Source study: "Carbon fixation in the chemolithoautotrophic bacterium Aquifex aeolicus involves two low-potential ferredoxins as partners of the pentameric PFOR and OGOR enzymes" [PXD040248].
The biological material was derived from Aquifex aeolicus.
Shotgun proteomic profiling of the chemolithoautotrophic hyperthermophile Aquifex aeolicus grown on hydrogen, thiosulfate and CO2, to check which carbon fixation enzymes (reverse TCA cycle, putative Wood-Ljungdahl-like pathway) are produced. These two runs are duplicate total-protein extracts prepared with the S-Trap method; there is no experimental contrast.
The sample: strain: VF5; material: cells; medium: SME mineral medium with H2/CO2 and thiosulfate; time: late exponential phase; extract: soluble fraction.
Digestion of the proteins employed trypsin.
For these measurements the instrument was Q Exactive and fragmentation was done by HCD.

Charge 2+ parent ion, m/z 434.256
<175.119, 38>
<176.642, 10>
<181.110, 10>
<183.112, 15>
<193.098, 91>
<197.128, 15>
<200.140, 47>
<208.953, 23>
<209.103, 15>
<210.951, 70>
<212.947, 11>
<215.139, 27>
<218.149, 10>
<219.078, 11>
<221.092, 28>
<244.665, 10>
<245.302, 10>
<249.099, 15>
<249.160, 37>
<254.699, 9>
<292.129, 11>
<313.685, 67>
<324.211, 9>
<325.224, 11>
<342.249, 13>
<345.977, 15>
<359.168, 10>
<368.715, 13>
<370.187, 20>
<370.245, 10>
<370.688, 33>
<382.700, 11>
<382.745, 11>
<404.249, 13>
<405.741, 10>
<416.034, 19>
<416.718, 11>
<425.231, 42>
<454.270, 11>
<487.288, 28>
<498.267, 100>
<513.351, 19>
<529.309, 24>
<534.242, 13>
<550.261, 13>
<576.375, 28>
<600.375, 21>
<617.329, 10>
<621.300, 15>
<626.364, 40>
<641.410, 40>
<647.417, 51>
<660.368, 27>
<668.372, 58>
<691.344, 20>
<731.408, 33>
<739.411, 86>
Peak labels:
y1+ 175.119
y4+ 498.267
y6+ 668.372
y7+ 739.411
b2+ 200.140
b4+ 370.245
b2-NH3+ 183.112
a4+ 342.249
What it could be: {"KAGIPPER": "probable, 95%"}
Modified residues: none
Formula: C38H66N12O11
Theoretical neutral mass: 866.4974 Da
Bond coverage: 4 of 7
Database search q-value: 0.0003
From protein: Diaminopimelate decarboxylase (lysA, O67262)
Protein positions: 96-103
Observed mass: 866.497 Da